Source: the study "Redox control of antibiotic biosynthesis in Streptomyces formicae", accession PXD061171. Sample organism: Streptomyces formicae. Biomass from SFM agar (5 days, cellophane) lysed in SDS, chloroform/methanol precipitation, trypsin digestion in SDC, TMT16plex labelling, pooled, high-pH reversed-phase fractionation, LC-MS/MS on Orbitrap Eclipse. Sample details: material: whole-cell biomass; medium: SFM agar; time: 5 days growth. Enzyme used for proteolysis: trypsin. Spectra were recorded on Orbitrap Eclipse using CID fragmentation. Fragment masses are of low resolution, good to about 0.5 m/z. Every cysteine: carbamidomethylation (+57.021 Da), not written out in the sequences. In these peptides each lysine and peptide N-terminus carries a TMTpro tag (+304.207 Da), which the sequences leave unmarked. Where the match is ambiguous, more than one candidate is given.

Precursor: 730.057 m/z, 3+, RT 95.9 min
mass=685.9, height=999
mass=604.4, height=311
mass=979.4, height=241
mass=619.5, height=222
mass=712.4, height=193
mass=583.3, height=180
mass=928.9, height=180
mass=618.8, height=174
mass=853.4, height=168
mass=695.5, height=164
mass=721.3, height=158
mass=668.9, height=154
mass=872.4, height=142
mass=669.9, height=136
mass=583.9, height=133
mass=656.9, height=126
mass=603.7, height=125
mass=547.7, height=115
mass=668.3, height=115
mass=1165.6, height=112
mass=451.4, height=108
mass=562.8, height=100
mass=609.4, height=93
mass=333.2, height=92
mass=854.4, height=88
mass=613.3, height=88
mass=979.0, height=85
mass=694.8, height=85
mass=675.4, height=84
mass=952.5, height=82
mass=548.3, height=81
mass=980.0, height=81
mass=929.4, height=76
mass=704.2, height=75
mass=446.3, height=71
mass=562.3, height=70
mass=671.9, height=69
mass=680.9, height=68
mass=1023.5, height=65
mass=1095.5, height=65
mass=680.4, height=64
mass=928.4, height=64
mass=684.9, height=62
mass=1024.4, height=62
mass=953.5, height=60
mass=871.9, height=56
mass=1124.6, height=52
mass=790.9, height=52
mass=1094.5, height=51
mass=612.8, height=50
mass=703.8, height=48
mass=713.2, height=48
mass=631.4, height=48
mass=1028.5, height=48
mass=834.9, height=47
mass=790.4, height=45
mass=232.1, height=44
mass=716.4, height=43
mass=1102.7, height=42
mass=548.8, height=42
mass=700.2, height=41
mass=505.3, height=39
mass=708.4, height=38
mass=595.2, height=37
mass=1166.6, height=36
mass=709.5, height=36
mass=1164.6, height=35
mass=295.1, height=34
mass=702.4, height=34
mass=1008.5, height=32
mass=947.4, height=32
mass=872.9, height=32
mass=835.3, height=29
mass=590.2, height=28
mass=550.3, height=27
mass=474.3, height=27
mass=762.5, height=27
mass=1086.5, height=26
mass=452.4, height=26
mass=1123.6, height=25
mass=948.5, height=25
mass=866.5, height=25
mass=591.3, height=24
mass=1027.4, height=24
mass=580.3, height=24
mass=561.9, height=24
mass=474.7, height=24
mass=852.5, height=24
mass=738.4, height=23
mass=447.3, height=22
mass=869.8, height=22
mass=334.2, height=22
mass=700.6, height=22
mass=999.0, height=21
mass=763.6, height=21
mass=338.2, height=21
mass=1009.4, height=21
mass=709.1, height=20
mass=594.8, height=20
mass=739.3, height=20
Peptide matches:
* SIGLSGQFAAVDEYLTGR | high
Modified residues: only the fixed ones | Matched intensity: 30% | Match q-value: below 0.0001 | Stretches of unproven order: S1-I2, G6-Q7, F8-A9, G17-R18
Marked peaks: [(232.1, "y_2"), (333.2, "y_3"), (446.3, "y_4"), (609.4, "y_5"), (738.4, "y_6"), (853.4, "y_7"), (952.5, "y_8"), (1023.5, "y_9"), (505.3, "b_2"), (562.3, "b_3"), (675.4, "b_4"), (762.5, "b_5"), (947.4, "b_7"), (1165.6, "b_9"), (583.3, "b_9^2+"), (618.8, "b_10^2+"), (668.3, "b_11^2+"), (872.4, "b_14^2+"), (928.9, "b_15^2+"), (979.4, "b_16^2+"), (721.3, "y_6-NH3"), (447.3, "y_4 13C"), (854.4, "y_7 13C"), (953.5, "y_8 13C"), (1166.6, "b_9 13C")]